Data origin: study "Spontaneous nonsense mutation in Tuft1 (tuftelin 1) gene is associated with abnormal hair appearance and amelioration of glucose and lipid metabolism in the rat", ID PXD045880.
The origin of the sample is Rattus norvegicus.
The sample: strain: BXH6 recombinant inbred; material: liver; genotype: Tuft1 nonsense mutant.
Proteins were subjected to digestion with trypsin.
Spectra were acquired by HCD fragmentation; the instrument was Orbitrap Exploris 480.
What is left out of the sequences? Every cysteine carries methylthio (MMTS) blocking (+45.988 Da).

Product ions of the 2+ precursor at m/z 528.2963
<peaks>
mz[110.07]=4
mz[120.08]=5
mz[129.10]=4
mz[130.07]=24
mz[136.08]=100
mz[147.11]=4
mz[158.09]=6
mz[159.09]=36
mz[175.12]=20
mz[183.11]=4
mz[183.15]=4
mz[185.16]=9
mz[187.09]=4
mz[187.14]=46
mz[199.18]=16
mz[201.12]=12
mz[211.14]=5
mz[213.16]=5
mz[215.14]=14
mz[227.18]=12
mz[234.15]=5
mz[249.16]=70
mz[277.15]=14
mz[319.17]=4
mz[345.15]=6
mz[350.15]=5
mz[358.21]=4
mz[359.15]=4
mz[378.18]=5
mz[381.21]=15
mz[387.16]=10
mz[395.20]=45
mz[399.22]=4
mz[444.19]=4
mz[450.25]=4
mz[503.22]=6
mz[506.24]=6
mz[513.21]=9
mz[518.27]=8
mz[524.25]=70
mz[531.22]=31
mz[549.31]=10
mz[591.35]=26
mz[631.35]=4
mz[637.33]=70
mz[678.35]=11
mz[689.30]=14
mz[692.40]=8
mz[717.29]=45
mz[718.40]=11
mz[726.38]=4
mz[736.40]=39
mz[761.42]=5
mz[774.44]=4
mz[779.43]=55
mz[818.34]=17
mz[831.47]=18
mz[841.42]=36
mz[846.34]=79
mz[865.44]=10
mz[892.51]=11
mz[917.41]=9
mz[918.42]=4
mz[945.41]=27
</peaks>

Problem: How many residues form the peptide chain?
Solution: 9 residues long.

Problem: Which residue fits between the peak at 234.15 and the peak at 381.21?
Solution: Gap 147.06: phenylalanine (F), residue mass 147.07.

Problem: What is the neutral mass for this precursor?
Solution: The neutral mass is 1054.578 Da, from (m/z − 1.00728) × 2.

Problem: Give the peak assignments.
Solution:
120.08  immonium F
129.10  y(1)-H2O
136.08  immonium Y
147.11  y(1)
234.15  y(2)
249.16  a(2)
277.15  b(2)
358.21  int PIF
381.21  y(3)
399.22  int LSTP
591.35  y(5)
692.40  y(6)
761.42  y(7)-H2O
779.43  y(7)
892.51  y(8)

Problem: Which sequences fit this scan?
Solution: YLSTPIFSK [99%]

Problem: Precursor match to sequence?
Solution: The m/z calculates to 528.2922, so the error is +7.7 ppm.

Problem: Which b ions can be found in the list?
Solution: b2.

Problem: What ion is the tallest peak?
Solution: The peak at m/z 136.08 is immonium Y: the immonium ion of tyrosine.

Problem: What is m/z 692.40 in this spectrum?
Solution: m/z 692.40 is labelled y(6), which refers to the last 6 residues (TPIFSK), charge 1+.